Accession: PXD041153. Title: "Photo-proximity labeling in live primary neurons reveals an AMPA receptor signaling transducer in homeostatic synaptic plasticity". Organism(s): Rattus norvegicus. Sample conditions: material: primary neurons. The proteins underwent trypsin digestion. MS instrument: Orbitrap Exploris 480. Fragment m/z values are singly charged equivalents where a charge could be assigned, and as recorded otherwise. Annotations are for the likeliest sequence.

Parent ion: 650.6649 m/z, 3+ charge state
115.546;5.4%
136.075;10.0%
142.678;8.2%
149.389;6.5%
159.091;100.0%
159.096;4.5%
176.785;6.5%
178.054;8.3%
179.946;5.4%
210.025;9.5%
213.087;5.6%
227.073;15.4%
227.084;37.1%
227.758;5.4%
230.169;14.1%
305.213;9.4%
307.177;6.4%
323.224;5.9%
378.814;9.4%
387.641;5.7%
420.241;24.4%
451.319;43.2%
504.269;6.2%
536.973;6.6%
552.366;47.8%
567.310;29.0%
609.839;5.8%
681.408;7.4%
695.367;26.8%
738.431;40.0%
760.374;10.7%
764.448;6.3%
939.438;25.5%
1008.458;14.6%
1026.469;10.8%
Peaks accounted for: 159.091 (W immonium), 305.213 (intact tag), 420.241 (b1), 451.319 (y1), 552.366 (y2), 567.310 (b2), 681.408 (y3), 695.367 (b3), 738.431 (y4), 939.438 (b5), 1008.458 (b6-H2O), 1026.469 (b6)
Suggested sequence: (+304.21)-DFQEDSWGETK(+304.21) [almost certain, 99%]
Formula: C74[13C]14H130N16[15N]4O29
Calculated monoisotopic mass: 1948.9664 Da
Share of listed intensity explained: 65%
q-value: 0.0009
Order not fixed by the main ion series: E4-D5